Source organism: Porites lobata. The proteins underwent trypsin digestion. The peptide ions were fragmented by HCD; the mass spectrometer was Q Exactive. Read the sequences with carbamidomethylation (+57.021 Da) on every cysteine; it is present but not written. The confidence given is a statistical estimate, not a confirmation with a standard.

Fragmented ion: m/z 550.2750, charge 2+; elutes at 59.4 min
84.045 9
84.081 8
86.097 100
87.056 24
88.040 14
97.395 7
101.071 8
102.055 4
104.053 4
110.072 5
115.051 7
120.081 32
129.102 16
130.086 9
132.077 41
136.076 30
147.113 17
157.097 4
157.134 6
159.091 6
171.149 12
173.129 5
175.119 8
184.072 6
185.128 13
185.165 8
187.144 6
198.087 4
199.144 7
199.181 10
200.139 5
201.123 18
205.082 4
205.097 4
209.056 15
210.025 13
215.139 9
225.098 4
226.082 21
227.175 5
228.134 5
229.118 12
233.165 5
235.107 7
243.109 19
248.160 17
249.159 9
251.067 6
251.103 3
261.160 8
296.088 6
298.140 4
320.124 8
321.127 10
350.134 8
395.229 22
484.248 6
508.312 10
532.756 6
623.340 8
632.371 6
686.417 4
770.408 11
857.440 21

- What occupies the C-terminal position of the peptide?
  Lysine (K)

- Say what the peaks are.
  [(84.045, "imm. Q-NH3"), (84.081, "imm. K-NH3"), (86.097, "imm. L/I"), (87.056, "a1"), (88.040, "imm. D"), (101.071, "imm. Q"), (120.081, "imm. F"), (129.102, "y1-H2O"), (130.086, "y1-NH3"), (147.113, "y1"), (201.123, "int(DI-CO)"), (225.098, "b2-H2O"), (226.082, "b2-NH3"), (229.118, "int(DI)"), (233.165, "int(IF-CO)"), (235.107, "int(SF)"), (243.109, "b2"), (248.160, "y2"), (261.160, "int(IF)"), (350.134, "int(SFD)"), (395.229, "y3"), (484.248, "y8-H2O++"), (508.312, "y4"), (623.340, "y5"), (770.408, "y6"), (857.440, "y7")]

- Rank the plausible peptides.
  NQSFDIFTK
Estimated confidence: 0.99

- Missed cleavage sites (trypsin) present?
  Missed sites: 0.